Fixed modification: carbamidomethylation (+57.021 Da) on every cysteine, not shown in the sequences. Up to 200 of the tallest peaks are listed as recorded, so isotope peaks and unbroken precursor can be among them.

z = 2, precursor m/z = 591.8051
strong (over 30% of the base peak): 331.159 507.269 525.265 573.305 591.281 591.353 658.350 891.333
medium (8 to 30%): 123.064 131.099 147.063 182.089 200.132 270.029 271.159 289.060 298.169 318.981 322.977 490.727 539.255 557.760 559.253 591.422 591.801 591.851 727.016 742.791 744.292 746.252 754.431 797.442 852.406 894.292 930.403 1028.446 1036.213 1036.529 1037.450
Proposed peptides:
1. VGHHAGVPPPSQ - good
Modified residues: none
Molecular formula: C52H79N17O15
Calculated monoisotopic mass: 1181.5942 Da
Precursor mass error: +1.3 ppm
Backbone bonds with an ion: 3 of 11
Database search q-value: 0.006
Order taken from the database: V1-V7, P10-S11
Labelled peaks: 331.159 y3, 525.265 y5, 591.801 p++, 658.350 b7, 1036.529 b11

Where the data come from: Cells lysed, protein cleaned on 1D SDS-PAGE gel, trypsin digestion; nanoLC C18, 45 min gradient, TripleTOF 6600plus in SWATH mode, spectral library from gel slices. The peptides result from digestion with trypsin. Acquired on TripleTOF 6600+.